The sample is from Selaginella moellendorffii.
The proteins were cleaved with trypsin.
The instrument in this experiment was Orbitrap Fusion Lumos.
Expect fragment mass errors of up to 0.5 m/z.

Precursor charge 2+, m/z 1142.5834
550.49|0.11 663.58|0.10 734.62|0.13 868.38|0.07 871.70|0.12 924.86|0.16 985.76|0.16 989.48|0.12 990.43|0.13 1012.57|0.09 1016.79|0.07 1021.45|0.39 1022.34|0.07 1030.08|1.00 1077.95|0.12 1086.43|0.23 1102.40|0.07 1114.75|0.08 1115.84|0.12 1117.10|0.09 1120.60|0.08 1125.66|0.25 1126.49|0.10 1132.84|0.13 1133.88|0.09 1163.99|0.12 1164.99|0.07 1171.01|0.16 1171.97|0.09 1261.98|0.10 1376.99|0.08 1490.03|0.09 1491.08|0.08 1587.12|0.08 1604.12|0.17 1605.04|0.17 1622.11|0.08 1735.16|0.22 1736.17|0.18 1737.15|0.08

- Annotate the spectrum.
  [(550.49, "y4 or b5"), (663.58, "y5 or b6-H2O"), (734.62, "y6"), (871.70, "y7"), (924.86, "y15++"), (985.76, "y8"), (1086.43, "y18++"), (1114.75, "y9-H2O"), (1115.84, "y9-NH3"), (1132.84, "y9"), (1261.98, "y10"), (1490.03, "y12"), (1491.08, "y12 iso1"), (1604.12, "y13 or b14-H2O"), (1622.11, "b14"), (1735.16, "b15 or y14")]

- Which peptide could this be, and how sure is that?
  [Acetyl]-ALPLLMNNNEFNHALEVFR
Probability: 0.99

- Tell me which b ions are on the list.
  b14.